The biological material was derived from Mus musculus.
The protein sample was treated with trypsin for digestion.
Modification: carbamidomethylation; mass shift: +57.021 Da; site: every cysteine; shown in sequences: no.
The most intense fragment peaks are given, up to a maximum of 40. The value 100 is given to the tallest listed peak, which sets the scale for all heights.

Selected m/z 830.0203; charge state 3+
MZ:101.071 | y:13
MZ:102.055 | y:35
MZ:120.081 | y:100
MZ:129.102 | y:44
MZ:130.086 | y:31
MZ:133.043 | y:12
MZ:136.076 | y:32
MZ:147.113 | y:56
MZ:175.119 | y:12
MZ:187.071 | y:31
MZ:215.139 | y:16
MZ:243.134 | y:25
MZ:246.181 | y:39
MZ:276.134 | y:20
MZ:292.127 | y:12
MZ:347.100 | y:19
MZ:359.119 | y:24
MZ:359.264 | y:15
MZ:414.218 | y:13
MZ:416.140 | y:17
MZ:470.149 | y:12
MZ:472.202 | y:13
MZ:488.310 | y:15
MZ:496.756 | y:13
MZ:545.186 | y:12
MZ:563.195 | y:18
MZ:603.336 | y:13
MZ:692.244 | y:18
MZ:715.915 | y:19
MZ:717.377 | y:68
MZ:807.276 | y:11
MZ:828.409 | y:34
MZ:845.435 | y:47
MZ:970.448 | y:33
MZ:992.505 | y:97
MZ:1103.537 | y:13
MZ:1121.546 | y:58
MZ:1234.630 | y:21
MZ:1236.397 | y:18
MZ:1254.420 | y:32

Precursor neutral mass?
2487.039 Da, calculated as (m/z − 1.00728) × 3.

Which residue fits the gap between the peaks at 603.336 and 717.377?
Peak-to-peak difference 114.041; matches asparagine (N), residue mass 114.043.

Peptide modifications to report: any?
Negative.

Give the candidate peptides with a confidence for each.
GGGEDFEDTCGELEFQNDEIVK
Certainty: confident

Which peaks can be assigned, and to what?
120.081	imm. F
992.505	y8+
717.377	y6+
1121.546	y9+
147.113	y1+
845.435	y7+
129.102	y1-H2O+
246.181	y2+
102.055	imm. E
828.409	y7-NH3+
1254.420	b12+
187.071	internal-GE
130.086	y1-NH3+
243.134	internal-EL
359.119	internal-NDE
1234.630	y10+
276.134	internal-FQ
347.100	internal-CGE
416.140	b5+
215.139	internal-EL-CO
359.264	y3+
488.310	y4+
603.336	y5+
472.202	internal-NDEI
414.218	y7-H2O++
496.756	y8++
101.071	imm. Q
1103.537	y9-H2O+
133.043	imm. C(cam)
807.276	b8+

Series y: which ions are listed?
y1, y2, y3, y4, y5, y6, y7, y8, y9 and y10.

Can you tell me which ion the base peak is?
Ion imm. F is the peak at m/z 120.081: the immonium ion of phenylalanine.

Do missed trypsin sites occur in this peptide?
The peptide contains none.